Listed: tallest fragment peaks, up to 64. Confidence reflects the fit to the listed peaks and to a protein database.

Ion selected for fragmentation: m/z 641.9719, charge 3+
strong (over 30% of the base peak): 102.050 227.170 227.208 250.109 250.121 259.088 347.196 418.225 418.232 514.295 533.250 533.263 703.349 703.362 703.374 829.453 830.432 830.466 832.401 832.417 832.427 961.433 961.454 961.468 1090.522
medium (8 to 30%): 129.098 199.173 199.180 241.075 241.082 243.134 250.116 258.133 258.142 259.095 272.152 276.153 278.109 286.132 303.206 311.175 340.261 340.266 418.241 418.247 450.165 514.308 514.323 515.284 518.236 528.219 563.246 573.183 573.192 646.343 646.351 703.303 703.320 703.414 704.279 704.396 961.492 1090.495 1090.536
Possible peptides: {"NYGDLSALEEEGLDAAEK": "secure, 99%"}
Modified residues: none
Error: +10.0 ppm
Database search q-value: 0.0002
Source protein: PDZ domain-containing protein (CHLRE_01g031100v5, A0A2K3E6S5)
Residues: 153-170
Organism: Chlamydomonas reinhardtii
Precursor neutral mass: 1922.894 Da
Annotation: {"a2": 250.116, "y2-H2O": 258.142, "y2": 276.153, "b2": 278.109, "y3": 347.196, "y4": 418.232, "b4": 450.165, "y5": 533.263, "b5": 563.246, "y6": 646.343, "b7-H2O": 703.303, "y7": 703.362, "b7-NH3": 704.279, "y8": 832.401, "y9": 961.454, "y10": 1090.495}

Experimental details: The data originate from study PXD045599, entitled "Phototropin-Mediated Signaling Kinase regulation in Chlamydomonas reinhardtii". The sample material stems from Chlamydomonas reinhardtii. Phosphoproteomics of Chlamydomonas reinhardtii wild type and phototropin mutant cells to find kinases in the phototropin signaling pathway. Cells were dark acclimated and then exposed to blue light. The peptides result from digestion with trypsin. Instrument for these spectra: TripleTOF 5600.